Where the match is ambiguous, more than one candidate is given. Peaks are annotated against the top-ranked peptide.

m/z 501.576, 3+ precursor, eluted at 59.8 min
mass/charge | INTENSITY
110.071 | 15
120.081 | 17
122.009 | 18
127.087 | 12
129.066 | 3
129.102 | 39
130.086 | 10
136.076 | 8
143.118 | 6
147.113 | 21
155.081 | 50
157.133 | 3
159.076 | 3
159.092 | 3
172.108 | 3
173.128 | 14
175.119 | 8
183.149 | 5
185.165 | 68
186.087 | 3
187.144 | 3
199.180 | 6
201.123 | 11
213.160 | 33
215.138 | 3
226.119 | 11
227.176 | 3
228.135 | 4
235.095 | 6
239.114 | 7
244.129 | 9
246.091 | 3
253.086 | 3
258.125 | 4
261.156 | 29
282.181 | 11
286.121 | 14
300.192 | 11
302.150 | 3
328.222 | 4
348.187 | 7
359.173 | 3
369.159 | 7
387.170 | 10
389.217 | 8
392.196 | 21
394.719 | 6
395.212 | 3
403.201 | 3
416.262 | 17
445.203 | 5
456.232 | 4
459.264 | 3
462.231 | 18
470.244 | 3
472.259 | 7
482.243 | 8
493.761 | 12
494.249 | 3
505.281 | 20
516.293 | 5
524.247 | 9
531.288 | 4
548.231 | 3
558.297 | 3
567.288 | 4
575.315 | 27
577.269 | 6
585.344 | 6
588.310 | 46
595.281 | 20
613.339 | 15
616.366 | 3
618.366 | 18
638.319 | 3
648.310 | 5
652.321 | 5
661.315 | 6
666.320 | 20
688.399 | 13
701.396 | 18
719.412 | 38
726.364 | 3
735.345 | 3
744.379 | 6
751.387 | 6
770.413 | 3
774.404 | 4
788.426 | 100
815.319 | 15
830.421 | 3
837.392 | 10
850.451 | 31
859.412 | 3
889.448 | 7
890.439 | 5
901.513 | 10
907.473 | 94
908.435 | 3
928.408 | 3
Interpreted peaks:
147.113,y1 +K
261.156,y2 +N
348.187,y3 +S
462.231,y4 +N
575.315,y5 +L
688.399,y6 +L
837.392,y7 +C[Methylthio]
908.435,y8 +A
239.114,b2 +HT
524.247,b5 +LDG
595.281,b6 +A
666.320,b7 +A
815.319,b8 +C[Methylthio]
928.408,b9 +L
129.102,y1-18
130.086,y1-17
244.129,y2-17
445.203,y4-17
577.269,b6-18
648.310,b7-18
567.288,a6
110.071,H immonium
Top hit: HTLDGAAC[Methylthio]LLNSNK (high, 99%)
Modified residues: methylthio (MMTS) blocking on C8 | Formula: C61H103N19O21S2 | Calculated mass: 1501.7017 Da | Explained intensity: 24% | Backbone bonds with an ion: 10 of 13 | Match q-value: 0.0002 | Order not fixed by the main ion series: H1-T2, L3-G5

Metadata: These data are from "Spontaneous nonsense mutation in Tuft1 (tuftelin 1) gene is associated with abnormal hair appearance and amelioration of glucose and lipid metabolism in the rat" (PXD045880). The biological material was derived from Rattus norvegicus. The sample: strain: BXH6 recombinant inbred; material: liver; genotype: Tuft1 nonsense mutant. Peptides were produced with trypsin as the protease. The instrument in this experiment was Orbitrap Exploris 480; ions were fragmented by HCD.